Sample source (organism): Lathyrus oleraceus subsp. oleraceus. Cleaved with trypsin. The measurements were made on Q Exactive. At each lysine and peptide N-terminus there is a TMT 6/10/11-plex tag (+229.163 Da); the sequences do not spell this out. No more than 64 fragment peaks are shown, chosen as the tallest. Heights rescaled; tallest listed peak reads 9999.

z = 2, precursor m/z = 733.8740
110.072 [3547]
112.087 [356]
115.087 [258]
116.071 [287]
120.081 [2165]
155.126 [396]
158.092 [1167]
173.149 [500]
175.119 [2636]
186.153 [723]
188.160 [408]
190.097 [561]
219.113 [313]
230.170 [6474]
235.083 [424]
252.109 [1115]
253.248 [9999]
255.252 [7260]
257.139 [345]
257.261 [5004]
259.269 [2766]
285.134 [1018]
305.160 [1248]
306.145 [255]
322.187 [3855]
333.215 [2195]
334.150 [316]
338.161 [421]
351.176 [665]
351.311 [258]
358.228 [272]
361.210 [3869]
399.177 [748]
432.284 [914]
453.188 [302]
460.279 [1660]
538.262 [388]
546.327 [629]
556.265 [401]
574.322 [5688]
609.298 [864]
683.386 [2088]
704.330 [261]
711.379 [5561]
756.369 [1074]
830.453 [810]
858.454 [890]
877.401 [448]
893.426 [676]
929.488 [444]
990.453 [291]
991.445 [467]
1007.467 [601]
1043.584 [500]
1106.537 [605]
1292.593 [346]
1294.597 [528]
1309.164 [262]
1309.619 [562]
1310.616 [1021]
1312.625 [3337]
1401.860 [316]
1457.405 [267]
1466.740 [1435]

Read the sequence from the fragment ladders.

Precursor (2+) at m/z 733.8740: neutral mass 1465.733 Da.

Stepping through the y ions from the C-terminus, beginning from water plus a proton (19.018):
y1 175.119: +156.101 = R
y2 322.187: +147.068 = F
y4 538.262: +216.075 = a gap that may be C + L/I, or D + T, or E + S (this step gives no order)
y5 609.298: +71.036 = A
y6 756.369: +147.071 = F
y7 893.426: +137.057 = H
y8 1007.467: +114.041 = N
y9 1106.537: +99.070 = V
From the last y ion up to MH+: 360.20 = M with the terminal +229.16

For the b series, read from the N-terminus and start from a proton (1.007):
b1 361.210: +360.203 = M with the terminal +229.16
b2 460.279: +99.069 = V
b3 574.322: +114.043 = N
b4 711.379: +137.057 = H
b5 858.454: +147.075 = F
b6 929.488: +71.034 = A

These steps get as far as MVNHFA[216.075 Da]FR, leaving the gaps open.

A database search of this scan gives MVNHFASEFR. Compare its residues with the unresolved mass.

216.075: SE, 216.075 by calculation
Whole peptide: calculated 1465.734 Da, measured 1465.733.

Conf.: 99%
Fragment annotation: {"cleaved tag": 230.170, "b_3": 574.322, "b_4": 711.379, "b_1": 361.210, "y_2": 322.187, "imm. H": 110.072, "y_1": 175.119, "a_1": 333.215, "imm. F": 120.081, "a_4": 683.386, "b_2": 460.279, "precursor": 1466.740, "y_2-NH3": 305.160, "y_1-NH3": 158.092, "NH internal": 252.109, "y_6": 756.369, "HF internal": 285.134, "a_2": 432.284, "b_5": 858.454, "y_5": 609.298, "a_5": 830.453, "NHF internal": 399.177, "y_7": 893.426, "VNH internal": 351.176, "a_3": 546.327, "y_9": 1106.537, "y_8": 1007.467, "b_6": 929.488, "y_4": 538.262, "imm. R-NH3": 112.087, "HF-CO internal": 257.139, "FA internal": 219.113, "FAS internal": 306.145}